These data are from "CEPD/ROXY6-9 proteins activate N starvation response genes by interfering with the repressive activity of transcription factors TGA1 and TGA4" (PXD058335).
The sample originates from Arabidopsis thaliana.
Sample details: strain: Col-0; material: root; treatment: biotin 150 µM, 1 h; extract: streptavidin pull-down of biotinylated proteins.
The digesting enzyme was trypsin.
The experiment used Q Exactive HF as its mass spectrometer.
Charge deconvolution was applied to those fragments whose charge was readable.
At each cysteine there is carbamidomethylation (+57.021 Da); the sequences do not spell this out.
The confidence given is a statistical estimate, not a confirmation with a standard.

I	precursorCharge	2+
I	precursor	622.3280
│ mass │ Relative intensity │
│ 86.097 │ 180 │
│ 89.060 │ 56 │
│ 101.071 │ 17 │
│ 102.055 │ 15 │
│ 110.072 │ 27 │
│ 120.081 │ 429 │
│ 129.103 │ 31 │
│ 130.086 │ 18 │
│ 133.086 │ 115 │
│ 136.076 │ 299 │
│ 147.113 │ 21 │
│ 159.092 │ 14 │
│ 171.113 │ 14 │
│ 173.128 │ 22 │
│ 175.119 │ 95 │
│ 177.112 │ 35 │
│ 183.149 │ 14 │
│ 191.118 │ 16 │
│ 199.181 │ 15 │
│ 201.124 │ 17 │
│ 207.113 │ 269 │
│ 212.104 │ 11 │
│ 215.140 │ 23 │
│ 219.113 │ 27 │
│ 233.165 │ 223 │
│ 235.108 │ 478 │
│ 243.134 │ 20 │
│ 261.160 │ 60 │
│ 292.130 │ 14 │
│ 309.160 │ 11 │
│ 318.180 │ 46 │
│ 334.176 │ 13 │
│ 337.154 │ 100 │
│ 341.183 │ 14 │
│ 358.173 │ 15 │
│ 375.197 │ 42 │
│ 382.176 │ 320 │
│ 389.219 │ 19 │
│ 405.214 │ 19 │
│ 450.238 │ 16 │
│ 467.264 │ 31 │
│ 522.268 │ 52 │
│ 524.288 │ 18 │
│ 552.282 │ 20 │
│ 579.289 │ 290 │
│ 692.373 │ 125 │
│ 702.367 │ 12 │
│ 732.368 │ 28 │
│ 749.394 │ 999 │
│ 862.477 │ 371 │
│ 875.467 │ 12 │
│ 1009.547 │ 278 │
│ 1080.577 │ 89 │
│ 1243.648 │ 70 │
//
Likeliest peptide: YAFIGLGFAER
Confidence in the match: 0.99
Other candidates: -
Modified residues: none
Chemical formula: C60H86N14O15
Error: +1.4 ppm
Explained intensity: 88%
Bond coverage: 9 of 10
Protein match: Uncharacterized protein At1g03900 (At1g03900, Q681Q7)
Position in protein: 109-119
Protein's organism: Arabidopsis thaliana
Precursor neutral mass: 1242.641 Da
Assignments: 175.119: y(1), 375.197: y(3), 522.268: y(4), 579.289: y(5), 692.373: y(6), 749.394: y(7), 862.477: y(8), 1009.547: y(9), 1080.577: y(10), 235.108: b(2), 382.176: b(3), 552.282: b(5), 358.173: y(3)-NH3, 732.368: y(7)-NH3, 207.113: a(2), 524.288: a(5), 1243.648: parent, 171.113: IG internal, 191.118: AF-CO internal, 219.113: AF internal, 233.165: FI-CO internal, 261.160: FI internal, 318.180: FIG internal, 389.219: AFIG internal, 86.097: L/I immonium, 102.055: E immonium, 120.081: F immonium, 136.076: Y immonium